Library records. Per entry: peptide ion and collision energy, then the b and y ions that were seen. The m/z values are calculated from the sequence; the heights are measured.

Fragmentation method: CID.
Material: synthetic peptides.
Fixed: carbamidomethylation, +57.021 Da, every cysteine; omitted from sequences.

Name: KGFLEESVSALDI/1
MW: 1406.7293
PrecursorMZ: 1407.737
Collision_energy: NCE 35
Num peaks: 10
446.276 1 b4
575.319 6 b5
704.361 11 b6
791.393 6 b7
890.462 37 b8
977.494 15 b9
1048.531 42 b10
1161.615 85 b11
1276.642 100 b12
1279.642 2 y12

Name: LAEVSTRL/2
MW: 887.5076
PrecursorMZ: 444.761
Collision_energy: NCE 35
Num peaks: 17
132.102 2 y1
185.128 47 b2
238.645 2 y4²⁺
288.203 6 y2
314.171 38 b3
352.701 16 y6²⁺
379.214 44 b7²⁺
388.219 2 y7²⁺
389.251 20 y3
413.239 40 b4
476.283 100 y4
500.271 7 b5
575.351 62 y5
601.319 2 b6
704.394 97 y6
757.420 13 b7
775.431 12 y7

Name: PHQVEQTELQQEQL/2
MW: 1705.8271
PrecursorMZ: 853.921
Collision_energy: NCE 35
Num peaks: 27
260.160 4 y2
363.178 6 b3
389.203 4 y3
462.246 11 b4
517.262 16 y4
531.764 4 b9²⁺
591.289 20 b5
595.794 7 b10²⁺
645.320 18 y5
659.823 22 b11²⁺
719.347 30 b6
724.344 54 b12²⁺
758.404 26 y6
788.374 100 b13²⁺
805.394 2 y13²⁺
820.395 21 b7
887.447 6 y7
949.437 57 b8
988.495 16 y8
1062.521 85 b9
1116.553 13 y9
1190.580 83 b10
1245.596 9 y10
1318.639 39 b11
1344.664 1 y11
1447.681 42 b12
1472.723 2 y12

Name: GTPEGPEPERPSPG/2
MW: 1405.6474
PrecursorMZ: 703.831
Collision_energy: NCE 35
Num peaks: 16
357.177 1 y4
385.172 1 b4
442.193 1 b5
511.749 1 y10²⁺
513.278 3 y5
617.789 1 b12²⁺
624.796 100 y12²⁺
666.315 3 b13²⁺
668.289 3 b7
739.373 11 y7
894.384 1 b9
965.469 9 y9
1022.490 8 y10
1050.485 4 b10
1234.570 2 b12
1248.585 1 y12

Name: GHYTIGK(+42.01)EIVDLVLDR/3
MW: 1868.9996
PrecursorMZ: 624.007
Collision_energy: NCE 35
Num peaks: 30
290.146 44 y2
308.195 1 y5²⁺
358.151 1 b3
400.208 8 b7²⁺
403.230 74 y3
415.243 9 y7²⁺
459.199 2 b4
464.730 21 b8²⁺
471.785 9 y8²⁺
502.298 67 y4
521.272 44 b9²⁺
536.306 4 y9²⁺
570.806 100 b10²⁺
572.283 7 b5
615.382 24 y5
628.320 5 b11²⁺
649.869 2 y11²⁺
684.862 41 b12²⁺
730.409 75 y6
734.396 93 b13²⁺
790.938 94 b14²⁺
799.410 9 b7
829.478 57 y7
848.451 20 b15²⁺
928.452 18 b8
942.562 9 y8
1041.536 10 b9
1071.604 5 y9
1140.605 1 b10
1255.632 2 b11

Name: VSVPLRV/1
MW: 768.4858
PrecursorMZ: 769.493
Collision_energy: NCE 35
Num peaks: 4
484.324 5 y4
583.393 2 y5
652.414 17 b6
670.425 100 y6

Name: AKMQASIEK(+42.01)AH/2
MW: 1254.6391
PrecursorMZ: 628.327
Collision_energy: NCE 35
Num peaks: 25
200.139 15 b2
227.114 8 y2
265.641 1 b5²⁺
331.180 18 b3
397.219 19 y3
399.211 4 y7²⁺
430.221 1 b8²⁺
459.238 9 b4
463.241 4 y8²⁺
515.273 4 b9²⁺
526.262 39 y4
528.761 10 y9²⁺
530.276 16 b5
550.792 3 b10²⁺
592.808 28 y10²⁺
617.308 9 b6
639.346 16 y5
726.378 73 y6
730.392 17 b7
797.415 68 y7
859.434 13 b8
925.474 36 y8
1029.540 14 b9
1056.514 100 y9
1100.577 58 b10